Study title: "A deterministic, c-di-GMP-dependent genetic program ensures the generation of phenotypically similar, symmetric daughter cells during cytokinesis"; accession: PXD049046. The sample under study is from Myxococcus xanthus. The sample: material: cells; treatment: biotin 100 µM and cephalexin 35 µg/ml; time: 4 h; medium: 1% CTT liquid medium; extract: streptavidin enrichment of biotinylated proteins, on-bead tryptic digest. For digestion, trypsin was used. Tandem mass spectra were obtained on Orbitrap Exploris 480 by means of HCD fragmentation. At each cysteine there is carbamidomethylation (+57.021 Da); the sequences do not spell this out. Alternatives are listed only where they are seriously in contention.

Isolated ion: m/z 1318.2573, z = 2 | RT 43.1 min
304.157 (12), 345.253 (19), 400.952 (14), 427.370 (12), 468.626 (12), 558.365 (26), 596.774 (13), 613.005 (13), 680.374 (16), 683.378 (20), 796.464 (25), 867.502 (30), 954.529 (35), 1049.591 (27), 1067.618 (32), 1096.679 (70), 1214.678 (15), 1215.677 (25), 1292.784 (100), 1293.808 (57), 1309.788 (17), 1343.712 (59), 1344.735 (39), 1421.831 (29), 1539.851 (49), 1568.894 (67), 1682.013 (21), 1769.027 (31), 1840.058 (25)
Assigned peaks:
345.253  y3
558.365  y5
683.378  b7
796.464  b8
867.502  b9
954.529  b10
1049.591  b11-H2O
1067.618  b11
1096.679  y10
1214.678  b12
1292.784  y12
1343.712  b13
1421.831  y13
1539.851  b15
1568.894  y14
1682.013  y15
1769.027  y16
1840.058  y17
Sequences that fit: {"AGKPLSELASIFEPVPQTLVNVVVK": "90%"}
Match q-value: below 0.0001; From protein: Phosphoglucosamine mutase (glmM, Q1D498); Precursor neutral mass: 2634.500 Da